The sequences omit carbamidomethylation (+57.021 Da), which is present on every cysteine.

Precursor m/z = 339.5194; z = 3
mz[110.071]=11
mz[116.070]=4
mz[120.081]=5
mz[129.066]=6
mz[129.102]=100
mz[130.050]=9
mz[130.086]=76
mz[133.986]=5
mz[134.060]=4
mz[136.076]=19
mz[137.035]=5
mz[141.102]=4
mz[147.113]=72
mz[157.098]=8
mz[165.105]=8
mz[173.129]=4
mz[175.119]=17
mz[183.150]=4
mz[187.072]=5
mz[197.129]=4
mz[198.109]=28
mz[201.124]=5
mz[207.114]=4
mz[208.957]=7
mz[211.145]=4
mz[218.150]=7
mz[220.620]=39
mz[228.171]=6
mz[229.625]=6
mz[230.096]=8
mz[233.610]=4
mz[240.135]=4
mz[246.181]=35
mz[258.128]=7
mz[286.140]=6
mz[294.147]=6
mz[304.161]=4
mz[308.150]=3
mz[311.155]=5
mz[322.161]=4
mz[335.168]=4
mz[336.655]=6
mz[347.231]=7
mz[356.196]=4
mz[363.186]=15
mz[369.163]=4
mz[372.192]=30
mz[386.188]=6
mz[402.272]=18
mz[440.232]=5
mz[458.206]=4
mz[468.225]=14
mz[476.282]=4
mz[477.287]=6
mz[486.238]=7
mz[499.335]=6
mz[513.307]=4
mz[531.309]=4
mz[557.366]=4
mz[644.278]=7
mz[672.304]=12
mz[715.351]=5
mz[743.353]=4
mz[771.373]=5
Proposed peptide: M(ox)KVE(-h2o)EGVVK - 0.85
Formula: C44H77N11O14S; Precursor mass error: -0.8 ppm; Cleavages seen: 5 of 8; Measured neutral mass: 1015.536 Da
Fragment annotation:
y1 147.113
y2 246.181
y3++ 173.129
y4 402.272
y5 531.309
b4 486.238
b6 672.304
b6++ 336.655
b7 771.373
b7++ 386.188
y1-H2O 129.102
y1-NH3 130.086
y2-H2O 228.171
y5-H2O 513.307
b2-H2O 258.128
b4-H2O 468.225
EGV internal 286.140

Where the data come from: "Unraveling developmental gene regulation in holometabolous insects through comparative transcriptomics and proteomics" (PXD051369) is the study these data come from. This one is from Bombyx mori. Experimental condition: material: whole animal; time: egg, freshly laid (white); stage: egg. The digest was prepared with trypsin. Fragment spectra were generated by HCD and measured on Orbitrap Exploris 480.